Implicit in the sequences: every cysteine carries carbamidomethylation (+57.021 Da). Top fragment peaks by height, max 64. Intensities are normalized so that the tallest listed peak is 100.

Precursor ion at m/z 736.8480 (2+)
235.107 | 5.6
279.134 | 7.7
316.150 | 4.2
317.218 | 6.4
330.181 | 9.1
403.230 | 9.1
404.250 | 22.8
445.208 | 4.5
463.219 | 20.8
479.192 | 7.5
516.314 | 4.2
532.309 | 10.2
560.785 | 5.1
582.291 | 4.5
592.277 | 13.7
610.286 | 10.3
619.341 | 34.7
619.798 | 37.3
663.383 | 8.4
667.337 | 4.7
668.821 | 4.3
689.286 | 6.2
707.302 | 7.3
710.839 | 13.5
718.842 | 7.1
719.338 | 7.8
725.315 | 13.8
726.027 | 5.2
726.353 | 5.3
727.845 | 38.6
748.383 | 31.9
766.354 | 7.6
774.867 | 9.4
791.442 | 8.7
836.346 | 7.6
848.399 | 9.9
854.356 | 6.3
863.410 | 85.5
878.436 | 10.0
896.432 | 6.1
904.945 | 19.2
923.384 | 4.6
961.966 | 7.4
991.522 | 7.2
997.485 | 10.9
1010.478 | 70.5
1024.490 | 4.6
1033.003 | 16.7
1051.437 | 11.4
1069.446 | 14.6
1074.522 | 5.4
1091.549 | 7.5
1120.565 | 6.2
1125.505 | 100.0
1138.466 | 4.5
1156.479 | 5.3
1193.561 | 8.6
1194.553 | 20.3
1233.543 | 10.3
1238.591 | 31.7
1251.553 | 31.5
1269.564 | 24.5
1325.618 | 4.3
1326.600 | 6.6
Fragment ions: 235.11: b2, 316.15: SID internal, 317.22: y3, 330.18: b3-H2O, 404.25: y4, 445.21: b4-H2O, 463.22: b4, 532.31: y5, 582.29: a5, 592.28: b5-H2O, 610.29: b5, 619.34: y6, 619.80: y11++, 707.30: b6-H2O, 725.32: b6, 727.85: parent-H2O++, 748.38: y7, 836.35: b7-H2O, 854.36: b7, 863.41: y8, 923.38: b8-H2O, 1010.48: y9, 1051.44: b9-H2O, 1069.45: b9, 1125.51: y10, 1138.47: b10-H2O, 1156.48: b10, 1238.59: y11, 1251.55: b11-H2O, 1269.56: b11, 1325.62: y12
Sequences that fit: {"FSIDFDESQSIGK": 0.99}
Mods: none
Calculated monoisotopic mass: 1471.6831 Da
Precursor mass error: -1.1 ppm
Bonds covered: 11 of 12
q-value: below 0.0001
Protein: Glycine--tRNA ligase (glyQS, P67034)
Residues: 397-409
Organism: Staphylococcus aureus
Precursor neutral mass: 1471.681 Da
Order taken from the database: G12-K13

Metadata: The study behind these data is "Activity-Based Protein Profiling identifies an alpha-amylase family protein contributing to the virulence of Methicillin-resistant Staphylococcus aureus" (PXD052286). Sample from Staphylococcus aureus. Activity-based protein profiling was used to find active retaining glycosidases in methicillin-resistant Staphylococcus aureus as possible drug targets. Live USA300 JE2 cells were labelled with a cocktail of three biotinylated glycosidase probes or with DMSO vehicle, in three biological replicates, and the probe-bound proteins were enriched on streptavidin and identified by LC-MS/MS. Candidate enzymes were then tested by CRISPRi silencing for growth, biofilm formation and virulence. The sample: strain: USA300 JE2; material: cells; medium: tryptic soy agar with 100 mM MgCl2; time: 24 h growth; extract: streptavidin enrichment of probe-labelled proteins. Digestion: trypsin. The mass spectrometer used was LTQ Orbitrap, with CID as the fragmentation method.